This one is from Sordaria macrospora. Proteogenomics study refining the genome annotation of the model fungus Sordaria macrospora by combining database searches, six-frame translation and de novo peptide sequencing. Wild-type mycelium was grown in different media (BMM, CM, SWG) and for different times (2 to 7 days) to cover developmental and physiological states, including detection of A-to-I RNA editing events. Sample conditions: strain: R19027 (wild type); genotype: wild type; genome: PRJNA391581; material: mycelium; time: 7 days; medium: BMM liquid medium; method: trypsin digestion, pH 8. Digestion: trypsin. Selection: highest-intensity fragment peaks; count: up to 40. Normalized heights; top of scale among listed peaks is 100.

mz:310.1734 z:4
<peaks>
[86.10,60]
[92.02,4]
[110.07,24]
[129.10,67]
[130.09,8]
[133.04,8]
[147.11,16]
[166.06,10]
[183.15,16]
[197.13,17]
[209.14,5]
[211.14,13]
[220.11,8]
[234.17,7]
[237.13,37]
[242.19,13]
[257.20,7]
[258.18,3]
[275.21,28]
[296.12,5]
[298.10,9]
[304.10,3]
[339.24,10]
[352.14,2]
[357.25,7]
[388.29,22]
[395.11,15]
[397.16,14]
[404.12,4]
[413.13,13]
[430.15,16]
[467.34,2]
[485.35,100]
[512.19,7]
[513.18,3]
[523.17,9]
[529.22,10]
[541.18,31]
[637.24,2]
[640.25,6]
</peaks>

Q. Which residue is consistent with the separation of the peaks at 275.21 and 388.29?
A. With a residue mass of 113.08, leucine or isoleucine (L/I) matches the gap of 113.08.

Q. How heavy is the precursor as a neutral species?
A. That works out to 1236.664 Da: (m/z − 1.00728) × 4.

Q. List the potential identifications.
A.
* VHC[+57.0215]DQLPLKK, probability 0.99

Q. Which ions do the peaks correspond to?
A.
y1 147.11
y2 275.21
y3 388.29
y4 485.35
b2 237.13
b3 397.16
b4 512.19
b5 640.25
y1-H2O 129.10
y1-NH3 130.09
y2-H2O 257.20
y2-NH3 258.18
y4-H2O 467.34
a2 209.14
internal LP-CO 183.15
internal LP 211.14
internal LK 242.19
internal HC[+57.0215] 298.10
internal PLK 339.24
internal C[+57.0215]DQ 404.12
internal HC[+57.0215]D 413.13
internal HC[+57.0215]DQ 541.18
immonium L/I 86.10
immonium H 110.07
immonium C(cam) 133.04